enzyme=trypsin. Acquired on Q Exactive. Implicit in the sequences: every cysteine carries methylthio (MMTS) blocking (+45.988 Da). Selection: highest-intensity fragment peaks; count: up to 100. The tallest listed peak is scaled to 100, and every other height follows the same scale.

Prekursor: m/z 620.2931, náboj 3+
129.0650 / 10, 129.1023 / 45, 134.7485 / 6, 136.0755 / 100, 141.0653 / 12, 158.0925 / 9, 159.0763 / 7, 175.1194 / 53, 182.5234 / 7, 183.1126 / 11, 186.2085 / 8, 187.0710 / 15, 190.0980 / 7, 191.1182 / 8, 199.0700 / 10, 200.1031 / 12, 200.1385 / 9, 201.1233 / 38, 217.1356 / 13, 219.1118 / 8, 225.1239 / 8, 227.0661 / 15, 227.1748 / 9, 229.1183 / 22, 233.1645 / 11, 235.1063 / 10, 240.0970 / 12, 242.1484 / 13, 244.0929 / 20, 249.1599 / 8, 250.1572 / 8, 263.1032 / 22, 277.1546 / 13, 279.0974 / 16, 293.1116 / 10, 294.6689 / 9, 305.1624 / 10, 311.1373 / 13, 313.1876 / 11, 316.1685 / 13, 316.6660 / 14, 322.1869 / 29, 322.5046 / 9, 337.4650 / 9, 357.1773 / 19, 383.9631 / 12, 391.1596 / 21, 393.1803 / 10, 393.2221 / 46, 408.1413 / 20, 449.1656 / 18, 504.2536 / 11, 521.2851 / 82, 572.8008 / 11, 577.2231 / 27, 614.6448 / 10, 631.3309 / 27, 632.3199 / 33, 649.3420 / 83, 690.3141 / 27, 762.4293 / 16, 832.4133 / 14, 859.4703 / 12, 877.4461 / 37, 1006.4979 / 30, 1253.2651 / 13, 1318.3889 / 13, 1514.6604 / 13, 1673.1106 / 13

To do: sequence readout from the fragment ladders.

Taking the precursor at m/z 620.2931 with its charge of 3+, we get a neutral mass of 1857.857 Da.

We read the y series from the C-terminus, starting from water plus a proton (19.018):
y1 175.1194: +156.1016 = R
y2 322.1869: +147.0675 = F
y3 393.2221: +71.0352 = A
y4 521.2851: +128.0630 = Q
y5 649.3420: +128.0569 = Q
y6 762.4293: +113.0873 = L/I
y7 877.4461: +115.0168 = D
y8 1006.4979: +129.0518 = E
End of the y ladder to MH+: 852.37 = an unread stretch

b series, read from the N-terminus, beginning at a proton (1.007):
b? 187.0710: +186.0637 = tentatively W, or A + D, or E + G, order unknown
b? 449.1656: +262.0946 = tentatively C(+45.99) + L/I, or D + F, or M + M, order unknown
b? 577.2231: +128.0575 = Q
b? 690.3141: +113.0910 = L/I

Given the precursor mass, the b ion at 690.3141 and the y ion at 1006.4979 break bonds that are 163.06 apart: Y

What the steps support is [186.0637 Da][262.0946 Da]QLYEDLQQAFR; they leave the rest open. L stands for leucine or isoleucine, which have the same mass.

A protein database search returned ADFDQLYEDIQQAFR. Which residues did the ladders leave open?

The gap of 186.0637 is AD, calculated 186.064.
The gap of 262.0946 is FD, calculated 262.095.
Total: 1857.853 Da calculated, 1857.857 Da from the precursor.

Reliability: confident
Ion assignments:
175.12 y1
322.19 y2
393.22 y3
521.29 y4
649.34 y5
762.43 y6
877.45 y7
1006.50 y8
187.07 b2
449.17 b4
577.22 b5
690.31 b6
158.09 y1-NH3
305.16 y2-NH3
504.25 y4-NH3
632.32 y5-NH3
316.67 y5-NH3²⁺
159.08 a2
191.12 internal-AF-CO
200.10 internal-QA
201.12 internal-DI-CO
219.11 internal-AF
229.12 internal-DI
235.11 internal-DF-CO
242.15 internal-QL
244.09 internal-DQ
249.16 internal-LY-CO
263.10 internal-DF
277.15 internal-LY
293.11 internal-YE
357.18 internal-DQL
391.16 internal-FDQ
408.14 internal-YED
136.08 imm Y